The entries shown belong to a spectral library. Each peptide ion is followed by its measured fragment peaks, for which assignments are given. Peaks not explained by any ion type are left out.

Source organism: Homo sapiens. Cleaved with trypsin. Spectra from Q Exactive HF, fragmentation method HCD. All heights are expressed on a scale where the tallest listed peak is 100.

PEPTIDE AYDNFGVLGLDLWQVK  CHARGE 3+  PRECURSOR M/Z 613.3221
{129.102, 13}[y1-H2O] {136.075, 40}[imm(Y)] {147.112, 11}[y1] {159.091, 31}[imm(W)] {207.112, 27}[a2] {246.180, 13}[y2]
{286.139, 24}[GLD internal] {374.237, 12}[y3] {560.318, 72}[y4] {651.234, 13}[b6-NH3] {668.266, 10}[b6] {673.401, 42}[y5]
{750.303, 48}[b7-NH3] {767.329, 30}[b7] {788.425, 100}[y6] {901.515, 14}[y7] {937.424, 9}[b9] {958.531, 100}[y8]
{1071.622, 10}[y9]
Posterior probability: 99%

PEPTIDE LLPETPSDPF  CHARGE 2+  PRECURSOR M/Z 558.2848
{84.045, 2}[imm(E-H2O)] {86.097, 41}[imm(L/I)] {88.040, 2}[imm(D)] {102.055, 2}[imm(E)] {120.081, 18}[imm(F)] {166.086, 11}[y1]
{185.092, 4}[PS internal] {199.108, 4}[TP internal] {199.180, 26}[a2] {213.088, 3}[DP internal] {227.102, 16}[PE internal] {227.175, 12}[b2]
{263.138, 100}[y2] {282.107, 3}[PSD-H2O internal] {286.139, 3}[TPS internal] {300.119, 14}[PSD internal] {310.138, 8}[PET-H2O internal] {328.149, 34}[PET internal]
{378.165, 7}[y3] {401.165, 11}[TPSD internal] {441.232, 2}[LPET internal] {512.238, 4}[PETPS internal] {526.320, 2}[a5] {554.318, 4}[b5]
{562.249, 15}[y5] {627.260, 43}[PETPSD internal] {663.293, 3}[y6] {853.432, 2}[b8]
Posterior probability: 99%

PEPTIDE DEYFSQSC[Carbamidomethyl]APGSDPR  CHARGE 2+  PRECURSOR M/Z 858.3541
{120.081, 3}[imm(F)] {136.075, 17}[imm(Y)] {175.119, 6}[y1] {217.081, 7}[a2] {226.118, 3}[APG internal] {245.076, 23}[b2]
{272.171, 100}[y2] {357.140, 2}[PGSD internal] {387.198, 3}[y3] {408.140, 29}[b3] {555.211, 6}[b4] {628.305, 38}[y6]
{699.342, 14}[y7] {946.408, 22}[y9] {1074.470, 8}[y10] {1161.491, 27}[y11] {1308.562, 7}[y12]
Posterior probability: 99%

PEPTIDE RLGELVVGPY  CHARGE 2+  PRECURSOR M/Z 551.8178
{84.045, 6}[imm(E-H2O)] {86.097, 100}[imm(L/I)] {127.087, 14}[GP-CO internal] {136.076, 13}[imm(Y)] {143.118, 10}[LG-CO internal] {155.082, 30}[GP internal]
{171.113, 10}[LG internal] {182.081, 5}[y1] {185.165, 9}[LV-CO internal] {213.160, 4}[LV internal] {215.138, 11}[EL-CO internal] {243.134, 5}[EL internal]
{279.134, 65}[y2] {336.155, 28}[y3] {435.226, 5}[y4] {569.342, 5}[b5] {668.411, 28}[b6] {739.479, 19}[a7]
{767.477, 32}[b7] {796.504, 4}[a8] {824.500, 35}[b8]
Posterior probability: 98%

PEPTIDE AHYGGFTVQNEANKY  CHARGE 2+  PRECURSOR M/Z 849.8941
{181.108, 17}[a2] {209.103, 100}[b2] {310.176, 13}[y2] {372.167, 40}[b3] {633.280, 12}[b6] {738.342, 14}[y6]
{814.384, 10}[y14 2+] {815.382, 16}[b8-H2O] {833.391, 33}[b8] {961.446, 11}[b9] {965.472, 9}[y8] {1204.546, 16}[b11]
{1327.624, 35}[y12] {1490.687, 51}[y13]
Posterior probability: 99%